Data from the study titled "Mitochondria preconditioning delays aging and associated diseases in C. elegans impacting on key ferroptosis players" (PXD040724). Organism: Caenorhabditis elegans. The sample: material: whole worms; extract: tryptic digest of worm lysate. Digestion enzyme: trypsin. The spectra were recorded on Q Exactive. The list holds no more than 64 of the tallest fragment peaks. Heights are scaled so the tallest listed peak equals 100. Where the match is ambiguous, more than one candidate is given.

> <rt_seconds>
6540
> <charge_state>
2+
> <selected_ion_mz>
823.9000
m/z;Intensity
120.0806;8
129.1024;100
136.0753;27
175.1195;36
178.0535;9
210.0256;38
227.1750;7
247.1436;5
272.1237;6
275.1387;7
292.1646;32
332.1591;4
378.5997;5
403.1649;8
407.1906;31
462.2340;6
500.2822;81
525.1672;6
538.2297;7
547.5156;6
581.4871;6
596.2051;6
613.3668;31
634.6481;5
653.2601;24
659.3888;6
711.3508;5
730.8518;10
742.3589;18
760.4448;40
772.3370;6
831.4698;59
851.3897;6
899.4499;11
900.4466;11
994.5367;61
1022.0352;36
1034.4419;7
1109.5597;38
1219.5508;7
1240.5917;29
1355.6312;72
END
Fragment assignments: imm F (120.0806) | imm Y (136.0753) | y1 (175.1195) | b2-NH3 (275.1387) | b2 (292.1646) | b3 (407.1906) | y4 (500.2822) | int. DMDY (525.1672) | b4 (538.2297) | y5 (613.3668) | b5 (653.2601) | y12(2+) (742.3589) | y6 (760.4448) | y7 (831.4698) | y8 (994.5367) | b8 (1034.4419) | y9 (1109.5597) | y10 (1240.5917) | y11 (1355.6312)
Leading candidate: YKDMDYAFLPIDR
Est. probability: 99%
Elemental formula: C76H111N17O22S
Precursor error: +2.7 ppm
Explained intensity: 66%
Bond coverage: 10 of 12
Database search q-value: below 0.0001
Source protein: Vitellogenin-2 (vit-2, P05690)
Position in protein: 776-788
Measured neutral mass: 1645.785 Da